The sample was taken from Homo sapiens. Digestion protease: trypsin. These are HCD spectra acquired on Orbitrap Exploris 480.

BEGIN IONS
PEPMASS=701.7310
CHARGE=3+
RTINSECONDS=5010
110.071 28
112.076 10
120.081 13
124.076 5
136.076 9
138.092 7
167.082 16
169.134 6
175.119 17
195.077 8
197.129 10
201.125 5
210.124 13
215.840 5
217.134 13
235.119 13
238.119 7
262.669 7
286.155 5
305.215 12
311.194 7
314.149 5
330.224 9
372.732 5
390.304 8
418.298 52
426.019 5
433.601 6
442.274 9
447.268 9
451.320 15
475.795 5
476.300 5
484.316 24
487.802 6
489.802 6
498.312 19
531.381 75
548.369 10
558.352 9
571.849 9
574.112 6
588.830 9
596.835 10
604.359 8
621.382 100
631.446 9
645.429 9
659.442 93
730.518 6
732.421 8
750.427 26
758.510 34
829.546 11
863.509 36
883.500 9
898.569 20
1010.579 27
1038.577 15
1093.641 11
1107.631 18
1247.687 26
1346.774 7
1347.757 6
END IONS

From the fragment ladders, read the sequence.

The precursor is at m/z 701.7310, its charge is 3+, and its neutral mass is 2102.171 Da.

y ions read from the C-terminal end; the starting point is water plus a proton (19.018):
y1 175.119: +156.101 = R
y? 621.382: +446.263 = a gap that this step does not resolve
y? 750.427: +129.045 = E
y? 863.509: +113.082 = L/I
y? 1010.579: +147.070 = F
y? 1107.631: +97.052 = P
Delta mass, final y ion to intact peptide (MH+): 995.55 = a gap that this step does not resolve

The b ladder begins at 1.007 (a proton) and is read from the N-terminus:
b1 418.298: +417.291 = L/I with the terminal +304.21
b2 531.381: +113.083 = L/I
b3 659.442: +128.061 = Q
b4 758.510: +99.068 = V
b5 829.546: +71.036 = A

Joining the ladders at b 829.546 and y 1107.631: 167.01 = S(+79.97)

These singly charged ions give only part of the sequence: [+304.2071]-LLQVAS[+79.9663]PFLE[446.263 Da]R. L stands for leucine or isoleucine, which have the same mass.

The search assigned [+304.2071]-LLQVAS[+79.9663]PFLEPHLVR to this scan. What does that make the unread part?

446.263: PHLV, 446.264 by calculation
Peptide mass: 2102.161 Da (calculated).

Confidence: 99%
Fragment matches:
621.382: y(5)
659.442: b(3)
531.381: b(2)
418.298: b(1)
863.509: y(7)
758.510: b(4)
110.071: immonium H
1010.579: y(8)
750.427: y(6)
1247.687: y(11)-98
898.569: b(6)-98
1107.631: y(9)
175.119: y(1)
120.081: immonium F
235.119: internal PH
305.215: whole tag
829.546: b(5)
447.268: internal PHLV
588.830: y(10)-98^2
631.446: a(3)
604.359: y(5)-17
390.304: a(1)
732.421: y(6)-18
311.194: y(5)^2
262.669: y(4)^2
730.518: a(4)